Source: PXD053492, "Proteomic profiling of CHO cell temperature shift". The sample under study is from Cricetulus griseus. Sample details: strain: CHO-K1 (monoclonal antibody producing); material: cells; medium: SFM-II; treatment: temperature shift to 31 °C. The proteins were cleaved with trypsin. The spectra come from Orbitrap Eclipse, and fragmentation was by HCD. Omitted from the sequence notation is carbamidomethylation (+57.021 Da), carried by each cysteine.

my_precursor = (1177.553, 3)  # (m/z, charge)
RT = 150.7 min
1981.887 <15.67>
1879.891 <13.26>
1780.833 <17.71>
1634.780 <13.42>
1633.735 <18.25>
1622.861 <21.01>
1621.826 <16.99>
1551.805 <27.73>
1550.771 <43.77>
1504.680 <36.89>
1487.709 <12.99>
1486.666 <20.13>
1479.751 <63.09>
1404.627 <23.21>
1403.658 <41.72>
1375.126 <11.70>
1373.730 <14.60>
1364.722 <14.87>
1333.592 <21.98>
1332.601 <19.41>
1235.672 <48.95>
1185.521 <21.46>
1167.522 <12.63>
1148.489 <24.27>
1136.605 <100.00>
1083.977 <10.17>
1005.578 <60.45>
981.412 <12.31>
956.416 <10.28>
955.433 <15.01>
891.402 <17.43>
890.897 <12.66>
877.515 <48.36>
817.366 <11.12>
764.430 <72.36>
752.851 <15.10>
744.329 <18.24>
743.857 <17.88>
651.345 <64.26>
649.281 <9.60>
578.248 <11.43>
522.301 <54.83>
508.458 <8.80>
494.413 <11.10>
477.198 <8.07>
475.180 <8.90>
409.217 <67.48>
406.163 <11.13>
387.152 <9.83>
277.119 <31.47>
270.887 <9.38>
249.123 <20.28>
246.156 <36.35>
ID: EFLWQEGHSAFATFEEAADEVMQILELYAR (very high)
Formula: C161H232N38O50S
Calculated mass: 3529.6500 Da
Share of listed intensity explained: 80%
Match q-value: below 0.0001
Order not fixed by the main ion series: E1-F2, L3-A10, A29-R30
Fragment ions: 246.156 (y2); 409.217 (y3); 522.301 (y4); 651.345 (y5); 764.430 (y6); 877.515 (y7); 1005.578 (y8); 1136.605 (y9); 1235.672 (y10); 1364.722 (y11); 1479.751 (y12); 1550.771 (y13); 1621.826 (y14); 1879.891 (y16); 277.119 (b2); 1185.521 (b10); 1332.601 (b11); 1403.658 (b12); 1504.680 (b13); 752.851 (b13++); 890.897 (b15++); 955.433 (b16++); 1083.977 (b19++); 1148.489 (b20++); 1167.522 (b10-H2O); 1486.666 (b13-H2O); 744.329 (b13-NH3++); 1633.735 (b14-H2O); 817.366 (b14-H2O++); 1375.126 (b24-H2O++); 249.123 (a2); 387.152 (internal EAAD); 406.163 (internal FEE); 477.198 (internal FEEA); 891.402 (b15++ isotope)